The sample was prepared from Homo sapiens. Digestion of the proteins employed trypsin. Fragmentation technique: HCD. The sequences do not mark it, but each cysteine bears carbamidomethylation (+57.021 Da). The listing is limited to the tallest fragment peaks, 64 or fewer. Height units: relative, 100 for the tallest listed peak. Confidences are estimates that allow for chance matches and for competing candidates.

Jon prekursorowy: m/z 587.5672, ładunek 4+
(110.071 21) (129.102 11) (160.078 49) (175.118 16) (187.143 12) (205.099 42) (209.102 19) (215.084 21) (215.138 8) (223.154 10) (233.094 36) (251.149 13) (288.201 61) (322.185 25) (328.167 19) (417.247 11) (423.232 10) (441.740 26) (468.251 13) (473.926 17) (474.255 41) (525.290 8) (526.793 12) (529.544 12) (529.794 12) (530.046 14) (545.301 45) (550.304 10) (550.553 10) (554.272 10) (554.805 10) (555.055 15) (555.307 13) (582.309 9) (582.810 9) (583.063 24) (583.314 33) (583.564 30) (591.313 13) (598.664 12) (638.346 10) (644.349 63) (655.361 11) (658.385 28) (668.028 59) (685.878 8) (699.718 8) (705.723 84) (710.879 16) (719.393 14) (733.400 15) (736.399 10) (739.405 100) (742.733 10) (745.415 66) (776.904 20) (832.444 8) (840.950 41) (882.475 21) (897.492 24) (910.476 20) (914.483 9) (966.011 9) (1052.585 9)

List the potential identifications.
MTLAHIKDQKEGLHSLQEIR (0.99)

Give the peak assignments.
- 110.071: H immonium
- 175.118: y1
- 187.143: internal TL-CO
- 205.099: a2
- 209.102: internal AH
- 215.084: b2-H2O
- 215.138: internal TL
- 223.154: internal HI-CO
- 233.094: b2
- 251.149: internal HI
- 288.201: y2
- 322.185: internal LAH
- 328.167: b3-H2O
- 417.247: y3
- 423.232: internal TLAH
- 441.740: y7(2+)
- 526.793: y9(2+)
- 529.544: y18(4+)
- 529.794: y18(4+) 13C
- 530.046: y18(4+) 13C2
- 545.301: y4
- 554.272: b5
- 554.805: y19(4+)
- 555.055: y19(4+) 13C
- 555.307: y19(4+) 13C2
- 582.309: y10-H2O(2+)
- 582.810: y10-H2O(2+) 13C
- 583.063: p-H2O(4+)
- 583.314: p-NH3(4+)
- 583.564: p-NH3(4+) 13C
- 591.313: y10(2+)
- 598.664: y15(3+)
- 655.361: y11(2+)
- 658.385: y5
- 668.028: y17(3+)
- 705.723: y18(3+)
- 710.879: y12-NH3(2+)
- 719.393: y12(2+)
- 739.405: y19(3+)
- 745.415: y6
- 776.904: y13(2+)
- 832.444: y14-NH3(2+)
- 840.950: y14(2+)
- 882.475: y7
- 897.492: y15(2+)
- 910.476: b8
- 966.011: b17(2+)
- 1052.585: y9